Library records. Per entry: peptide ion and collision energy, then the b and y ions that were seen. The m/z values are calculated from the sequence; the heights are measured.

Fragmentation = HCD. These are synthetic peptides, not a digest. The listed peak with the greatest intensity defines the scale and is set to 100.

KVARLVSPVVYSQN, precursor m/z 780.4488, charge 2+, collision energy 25
261.119	29	y2+
348.151	41	y3+
475.811	12	b9++
511.215	53	y4+
525.345	41	b10++
606.877	47	b11++
610.283	18	y5+
650.393	29	b12++
667.461	41	b6+
714.422	71	b13++
754.493	29	b7+
806.404	24	y7+
893.436	18	y8+
950.615	29	b9+
1049.683	100	b10+
1212.746	59	b11+
1299.778	24	b12+

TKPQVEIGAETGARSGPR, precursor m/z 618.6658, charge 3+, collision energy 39
175.119	15	y1+
228.134	5	b4++
230.150	8	b2+
329.193	3	y3+
350.696	2	y7++
401.220	20	y8++
416.225	7	y4+
465.741	2	y9++
501.260	5	y10++
529.771	38	y11++
577.806	3	b11++
586.313	42	y12++
641.836	11	b13++
650.834	55	y13++
700.368	91	y14++
764.397	37	y15++
801.433	3	y8+
812.924	100	y16++
1058.534	6	y11+
1154.605	5	b11+
1171.618	3	y12+

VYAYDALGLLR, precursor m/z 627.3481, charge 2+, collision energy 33
175.119	13	y1+
263.139	100	b2+
288.203	5	y2+
334.176	30	b3+
401.287	3	y3+
458.309	21	y4+
571.393	11	y5+
642.430	25	y6+
757.457	26	y7+
920.520	33	y8+
991.557	66	y9+
1154.620	8	y10+

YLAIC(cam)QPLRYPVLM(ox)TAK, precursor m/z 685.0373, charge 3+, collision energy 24
277.155	34	b2+
348.192	16	b3+
461.276	2	b4+
558.305	1	b9++
652.873	7	y11++
716.903	5	y12++
775.438	2	y7+
796.918	31	y13++
853.460	23	y14++
888.979	100	y15++
945.521	7	y16++

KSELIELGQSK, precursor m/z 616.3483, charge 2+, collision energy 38
147.113	29	y1+
216.134	42	b2+
234.145	78	y2+
345.177	42	b3+
362.203	18	y3+
419.225	100	y4+
458.261	18	b4+
532.309	80	y5+
571.345	16	b5+
661.352	67	y6+
700.388	20	b6+
774.436	51	y7+
813.472	9	b7+
870.493	11	b8+
887.520	31	y8+
998.552	7	b9+
1016.562	18	y9+
1085.584	7	b10+
1103.594	40	y10+

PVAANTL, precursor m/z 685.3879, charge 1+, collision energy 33
197.128	50	b2+
233.150	10	y2+
268.166	100	b3+
339.203	53	b4+
347.193	6	y3+
418.230	3	y4+
453.246	27	b5+
489.267	5	y5+
554.293	12	b6+
588.335	2	y6+

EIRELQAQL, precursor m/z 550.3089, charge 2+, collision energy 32
132.102	30	y1+
243.134	44	b2+
260.160	10	y2+
331.198	3	y3+
385.214	11	b6++
399.235	10	b3+
420.732	6	b7++
528.278	9	b4+
641.362	35	b5+
769.420	100	b6+
840.457	76	b7+
857.484	10	y7+
968.516	28	b8+

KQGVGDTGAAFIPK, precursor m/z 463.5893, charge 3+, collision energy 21
147.113	4	y1+
244.166	78	y2+
252.663	3	y4++
257.161	3	b2+
288.181	20	y5++
293.153	4	b6++
323.700	12	y6++
343.677	22	b7++
352.211	16	y7++
357.250	19	y3+
372.188	11	b8++
402.734	19	y8++
407.706	16	b9++
413.251	8	b4+
443.225	9	b10++
460.248	4	y9++
470.272	7	b5+
504.318	61	y4+
516.759	5	b11++
573.301	1	b12++
575.355	100	y5+
585.299	48	b6+
621.828	3	b13++
646.392	46	y6+
686.347	23	b7+
703.414	67	y7+
743.368	33	b8+
804.461	5	y8+
814.405	21	b9+
885.442	8	b10+
1032.511	11	b11+

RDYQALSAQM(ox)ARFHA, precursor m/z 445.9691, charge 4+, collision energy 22
227.114	2	y2+
316.489	1	y8+++
317.651	17	b5++
345.499	7	y9+++
374.193	4	b6++
374.682	2	y6++
383.194	3	y10+++
417.709	2	b7++
438.711	12	y7++
474.229	31	y8++
517.745	100	y9++
574.287	39	y10++
601.320	1	y5+
634.294	30	b5+
747.378	3	b6+
748.356	3	y6+

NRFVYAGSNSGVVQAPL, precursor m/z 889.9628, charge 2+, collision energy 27
229.155	100	y2+
271.151	2	b2+
300.192	17	y3+
418.220	1	b3+
428.250	2	y4+
517.288	9	b4+
527.319	1	y5+
548.762	3	b10++
577.273	6	b11++
626.807	12	b12++
676.341	4	b13++
680.352	8	b5+
740.371	5	b14++
751.389	8	b6+
775.889	19	b15++
808.410	2	b7+
895.442	3	b8+
1009.485	4	b9+
1096.517	3	b10+
1153.538	10	b11+
1252.607	19	b12+
1351.675	18	b13+
1479.734	14	b14+
1550.771	32	b15+

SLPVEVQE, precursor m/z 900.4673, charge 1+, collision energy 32
201.123	29	b2+
276.119	58	y2+
298.176	67	b3+
375.187	18	y3+
397.245	75	b4+
504.230	12	y4+
526.287	39	b5+
625.356	14	b6+
700.351	100	y6+

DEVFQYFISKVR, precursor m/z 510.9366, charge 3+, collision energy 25
175.119	3	y1+
245.077	58	b2+
274.187	1	y2+
301.703	1	y5++
344.145	11	b3+
375.237	1	y6++
402.282	2	y3+
456.769	11	y7++
489.314	8	y4+
520.798	20	y8++
594.332	100	y9++
602.398	8	y5+
643.866	82	y10++
708.388	1	y11++
749.467	10	y6+
912.530	14	y7+
1040.589	2	y8+